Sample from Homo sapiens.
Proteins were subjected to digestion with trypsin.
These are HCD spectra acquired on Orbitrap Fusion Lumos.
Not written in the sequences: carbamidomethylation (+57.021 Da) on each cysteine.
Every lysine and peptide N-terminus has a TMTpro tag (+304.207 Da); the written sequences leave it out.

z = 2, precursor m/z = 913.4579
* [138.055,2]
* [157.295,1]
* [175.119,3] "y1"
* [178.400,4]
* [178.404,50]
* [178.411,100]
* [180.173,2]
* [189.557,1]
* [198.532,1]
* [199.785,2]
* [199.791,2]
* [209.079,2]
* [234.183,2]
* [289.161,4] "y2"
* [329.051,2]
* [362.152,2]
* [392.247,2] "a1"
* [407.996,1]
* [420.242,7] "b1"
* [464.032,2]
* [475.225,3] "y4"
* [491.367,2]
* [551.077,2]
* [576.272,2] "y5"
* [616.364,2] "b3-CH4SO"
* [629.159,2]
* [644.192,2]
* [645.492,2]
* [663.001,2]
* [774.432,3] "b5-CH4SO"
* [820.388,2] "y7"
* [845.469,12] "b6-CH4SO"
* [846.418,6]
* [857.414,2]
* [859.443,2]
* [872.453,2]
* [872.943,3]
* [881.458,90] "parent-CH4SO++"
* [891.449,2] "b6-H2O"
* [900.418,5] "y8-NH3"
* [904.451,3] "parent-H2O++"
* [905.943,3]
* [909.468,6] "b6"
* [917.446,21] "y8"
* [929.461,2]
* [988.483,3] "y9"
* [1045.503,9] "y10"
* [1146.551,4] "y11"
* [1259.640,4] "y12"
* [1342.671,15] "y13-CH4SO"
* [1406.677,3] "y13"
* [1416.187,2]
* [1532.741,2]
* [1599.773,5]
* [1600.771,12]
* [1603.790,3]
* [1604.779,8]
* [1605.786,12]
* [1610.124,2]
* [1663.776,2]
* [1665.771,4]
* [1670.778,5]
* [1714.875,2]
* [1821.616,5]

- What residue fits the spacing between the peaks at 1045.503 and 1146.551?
  Between the peaks lies a gap of 101.048, matching threonine (T), for which the residue mass is 101.048.

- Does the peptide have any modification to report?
  Modified: yes (oxidation on M2).

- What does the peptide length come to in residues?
  Number of residues: 14.

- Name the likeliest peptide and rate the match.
  1. DM[Oxidation]LTGAPPFTGENR, 99%

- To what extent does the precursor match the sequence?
  The calculated m/z equals 913.4573; accordingly, the error equals +0.6 ppm.

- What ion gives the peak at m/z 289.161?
  m/z 289.161 is identified as y2, representing the last 2 residues (NR), charge 1+.